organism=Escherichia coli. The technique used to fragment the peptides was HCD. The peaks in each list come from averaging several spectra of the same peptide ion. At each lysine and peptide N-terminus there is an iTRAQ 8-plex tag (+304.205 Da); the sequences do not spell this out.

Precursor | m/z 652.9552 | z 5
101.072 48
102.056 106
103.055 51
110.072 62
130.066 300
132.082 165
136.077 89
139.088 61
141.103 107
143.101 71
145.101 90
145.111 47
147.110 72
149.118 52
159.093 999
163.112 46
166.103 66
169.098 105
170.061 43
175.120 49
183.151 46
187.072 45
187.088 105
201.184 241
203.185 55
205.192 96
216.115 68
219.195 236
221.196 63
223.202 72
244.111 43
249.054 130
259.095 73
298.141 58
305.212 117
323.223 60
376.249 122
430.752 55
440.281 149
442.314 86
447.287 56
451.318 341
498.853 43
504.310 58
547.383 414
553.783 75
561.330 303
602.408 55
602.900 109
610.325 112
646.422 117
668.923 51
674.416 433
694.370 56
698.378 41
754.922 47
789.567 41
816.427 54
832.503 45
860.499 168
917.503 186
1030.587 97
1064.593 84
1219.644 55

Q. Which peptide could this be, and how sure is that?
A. AAGGLWFGWSGETGNEDQPLKK
How sure: 0.99

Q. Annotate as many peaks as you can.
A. 101.07 (Imm-Q), 102.06 (Imm-E), 159.09 (Imm-W), 187.07 (int. GE), 216.12 (int. GW-CO), 244.11 (int. GW), 305.21 (cleaved tag), 376.25 (b1), 442.31 (y2^2+), 447.29 (b2), 451.32 (y1), 498.85 (y3^2+), 504.31 (b3), 547.38 (y4^2+), 561.33 (b4), 602.90 (y5-NH3^2+), 646.42 (a5), 668.92 (y6^2+), 674.42 (b5), 832.50 (a6), 860.50 (b6), 1064.59 (b8)

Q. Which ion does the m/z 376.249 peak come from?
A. The ion b1 accounts for m/z 376.249: the first residue (A), charge 1+.